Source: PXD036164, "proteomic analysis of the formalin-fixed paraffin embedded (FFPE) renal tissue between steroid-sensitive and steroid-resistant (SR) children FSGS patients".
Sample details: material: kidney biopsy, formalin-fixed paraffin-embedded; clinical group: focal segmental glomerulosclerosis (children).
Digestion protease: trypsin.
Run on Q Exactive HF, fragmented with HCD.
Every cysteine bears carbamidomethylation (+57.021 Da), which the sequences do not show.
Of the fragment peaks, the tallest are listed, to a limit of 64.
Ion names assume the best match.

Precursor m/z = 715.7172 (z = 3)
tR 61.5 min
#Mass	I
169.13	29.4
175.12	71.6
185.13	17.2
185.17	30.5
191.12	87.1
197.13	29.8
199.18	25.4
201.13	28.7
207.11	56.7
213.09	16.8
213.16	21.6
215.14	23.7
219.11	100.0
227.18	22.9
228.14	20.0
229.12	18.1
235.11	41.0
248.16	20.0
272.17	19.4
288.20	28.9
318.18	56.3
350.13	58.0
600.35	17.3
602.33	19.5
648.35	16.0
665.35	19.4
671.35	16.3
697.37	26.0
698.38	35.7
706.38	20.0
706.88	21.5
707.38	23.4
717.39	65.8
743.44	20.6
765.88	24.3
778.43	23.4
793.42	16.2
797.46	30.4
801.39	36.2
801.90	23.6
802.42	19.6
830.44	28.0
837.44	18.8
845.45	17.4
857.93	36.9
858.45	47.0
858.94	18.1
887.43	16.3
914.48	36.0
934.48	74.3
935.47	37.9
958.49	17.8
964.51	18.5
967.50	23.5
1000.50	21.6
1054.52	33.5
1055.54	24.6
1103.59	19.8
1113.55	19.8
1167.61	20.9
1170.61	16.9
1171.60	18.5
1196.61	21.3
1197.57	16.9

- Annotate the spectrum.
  {"y(2)": 248.16, "y(7)": 830.44, "y(8)": 967.50, "y(9)": 1054.52, "y(10)": 1167.61, "y(13)++": 765.88, "y(14)++": 801.39, "y(15)++": 857.93, "y(16)++": 914.48, "b(2)": 219.11, "b(3)": 318.18, "y(5)-H2O": 600.35, "y(6)-NH3": 698.38, "b(13)-H2O++": 706.88, "a(2)": 191.12, "b(13)-H2O++ M+1": 707.38}

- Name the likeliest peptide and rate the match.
  - AFVILASQ[Deamidated]FLSHDPEQLTK, high, 95%

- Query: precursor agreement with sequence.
  theoretical_mz=715.7124; error=+6.7 ppm.